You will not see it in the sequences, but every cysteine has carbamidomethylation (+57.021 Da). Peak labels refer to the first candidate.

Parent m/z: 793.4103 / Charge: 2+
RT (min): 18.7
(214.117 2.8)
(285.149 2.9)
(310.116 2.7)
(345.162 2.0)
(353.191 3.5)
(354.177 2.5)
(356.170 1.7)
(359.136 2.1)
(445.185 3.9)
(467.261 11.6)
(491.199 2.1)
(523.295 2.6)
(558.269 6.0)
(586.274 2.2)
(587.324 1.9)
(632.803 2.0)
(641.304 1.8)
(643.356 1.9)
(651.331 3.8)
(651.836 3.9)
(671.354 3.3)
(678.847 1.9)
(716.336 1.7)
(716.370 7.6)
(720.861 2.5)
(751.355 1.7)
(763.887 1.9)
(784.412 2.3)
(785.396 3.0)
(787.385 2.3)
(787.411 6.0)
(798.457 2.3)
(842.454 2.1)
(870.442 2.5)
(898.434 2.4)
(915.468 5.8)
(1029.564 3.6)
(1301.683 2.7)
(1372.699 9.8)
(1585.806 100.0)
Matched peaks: 214.117 = b2; 310.116 = internal GHD; 445.185 = b4; 558.269 = b5; 643.356 = a6; 651.331 = y11++; 651.836 = y11++ M+1; 671.354 = b6; 716.370 = y6; 784.412 = precursor-H2O++; 787.411 = y7; 842.454 = a8; 870.442 = b8; 898.434 = y8-NH3; 915.468 = y8; 1301.683 = y11; 1372.699 = y12; 1585.806 = precursor
Matches:
1. NVACIIQAGHDIFK, secure, 99%
PTMs: only the fixed ones | Precursor mass error: -1.4 ppm | Backbone bonds with an ion: 7 of 13 | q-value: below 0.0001 | From protein: Transcription elongation factor SPT5 (SPT5, P27692) | Position in protein: 655-668 | Species: Saccharomyces cerevisiae | Order not shown by the fragments: N1-V2, G9-K14

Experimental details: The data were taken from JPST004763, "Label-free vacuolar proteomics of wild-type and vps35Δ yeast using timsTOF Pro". Material from Saccharomyces cerevisiae was analysed. Digestion of the proteins employed trypsin. The instrument used was timsTOF Pro.